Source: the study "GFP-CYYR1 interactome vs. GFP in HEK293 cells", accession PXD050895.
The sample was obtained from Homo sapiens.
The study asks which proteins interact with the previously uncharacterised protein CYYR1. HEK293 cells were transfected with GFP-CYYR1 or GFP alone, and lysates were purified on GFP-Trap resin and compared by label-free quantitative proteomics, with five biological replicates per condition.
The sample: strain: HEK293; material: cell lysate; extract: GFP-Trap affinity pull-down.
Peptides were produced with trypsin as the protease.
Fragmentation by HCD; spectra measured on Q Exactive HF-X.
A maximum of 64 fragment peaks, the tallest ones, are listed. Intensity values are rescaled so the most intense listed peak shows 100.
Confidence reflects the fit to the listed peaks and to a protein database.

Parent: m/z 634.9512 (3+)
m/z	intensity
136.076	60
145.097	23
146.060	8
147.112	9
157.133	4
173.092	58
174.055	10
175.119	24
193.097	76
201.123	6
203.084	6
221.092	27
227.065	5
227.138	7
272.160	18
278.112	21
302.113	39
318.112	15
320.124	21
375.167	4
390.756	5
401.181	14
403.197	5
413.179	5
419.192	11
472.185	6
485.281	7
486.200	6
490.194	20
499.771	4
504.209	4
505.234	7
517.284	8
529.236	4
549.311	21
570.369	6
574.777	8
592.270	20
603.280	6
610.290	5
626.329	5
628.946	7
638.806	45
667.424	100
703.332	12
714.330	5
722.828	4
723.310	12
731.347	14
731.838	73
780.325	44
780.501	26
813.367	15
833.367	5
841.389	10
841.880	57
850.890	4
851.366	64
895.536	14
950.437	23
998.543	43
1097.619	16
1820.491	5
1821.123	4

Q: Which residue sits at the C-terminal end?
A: The residue is arginine (R).

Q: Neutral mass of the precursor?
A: Mass (neutral) 1901.832 Da, computed as (m/z − 1.00728) × 3.

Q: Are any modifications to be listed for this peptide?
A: Yes. Mods: deamidation on Q6.

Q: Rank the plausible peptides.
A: GYGYGQ(+0.98)GAGTLNMDRGER (0.99)

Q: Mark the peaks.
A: y1 175.119 | y4 517.284 | y10++ 574.777 | y11++ 610.290 | y12++ 638.806 | y13++ 703.332 | y14++ 731.838 | y15++ 813.367 | y16++ 841.880 | b2 221.092 | b3 278.112 | y14-H2O++ 722.828 | y16-NH3++ 833.367 | b2-H2O 203.084 | a2 193.097 | prec-H2O+++ 628.946 | internal-GTL 272.160 | imm(Y) 136.076